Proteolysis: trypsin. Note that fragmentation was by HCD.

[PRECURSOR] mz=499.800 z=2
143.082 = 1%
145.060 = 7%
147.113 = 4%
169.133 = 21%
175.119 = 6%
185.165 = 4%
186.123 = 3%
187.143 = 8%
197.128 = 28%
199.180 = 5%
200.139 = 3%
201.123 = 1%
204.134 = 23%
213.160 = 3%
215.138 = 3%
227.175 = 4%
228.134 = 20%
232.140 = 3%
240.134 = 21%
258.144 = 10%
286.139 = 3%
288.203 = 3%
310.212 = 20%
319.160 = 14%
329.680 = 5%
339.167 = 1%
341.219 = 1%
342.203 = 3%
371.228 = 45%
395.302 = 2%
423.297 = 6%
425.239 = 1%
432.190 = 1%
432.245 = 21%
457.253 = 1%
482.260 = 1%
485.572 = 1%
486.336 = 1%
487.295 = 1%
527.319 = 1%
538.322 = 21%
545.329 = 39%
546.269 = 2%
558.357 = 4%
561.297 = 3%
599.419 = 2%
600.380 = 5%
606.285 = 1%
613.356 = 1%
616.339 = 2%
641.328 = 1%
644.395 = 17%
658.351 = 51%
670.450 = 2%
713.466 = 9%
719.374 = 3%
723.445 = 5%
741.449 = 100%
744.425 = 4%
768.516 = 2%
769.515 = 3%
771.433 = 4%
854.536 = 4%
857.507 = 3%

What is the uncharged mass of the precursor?
Mass (neutral) 997.585 Da, computed as (m/z − 1.00728) × 2.

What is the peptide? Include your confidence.
(+43.01)-TIPVILDGK, probability 99%

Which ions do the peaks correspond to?
y1 147.11
y2 204.13
y3 319.16
y4 432.25
y5 545.33
y6 644.40
y7 741.45
y7^2 371.23
y8 854.54
b1 145.06
b2 258.14
y2-H2O 186.12
y5-H2O 527.32
y7-H2O 723.45
b2-H2O 240.13
PV-CO internal 169.13
VI-CO internal 185.17
PV internal 197.13
IL-CO internal 199.18
VI internal 213.16
IL internal 227.18
LDG internal 286.14
IPV internal 310.21
ILD internal 342.20
IPVI internal 423.30
PVILD internal 538.32

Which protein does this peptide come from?
ATP-dependent RNA helicase DDX54 (DDX54, Q8TDD1), residues 126 to 134.

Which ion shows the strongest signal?
m/z 741.449 = y7; the last 7 residues (PVILDGK), charge 1+.

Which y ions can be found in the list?
y1, y2, y3, y4, y5, y6, y7 and y8.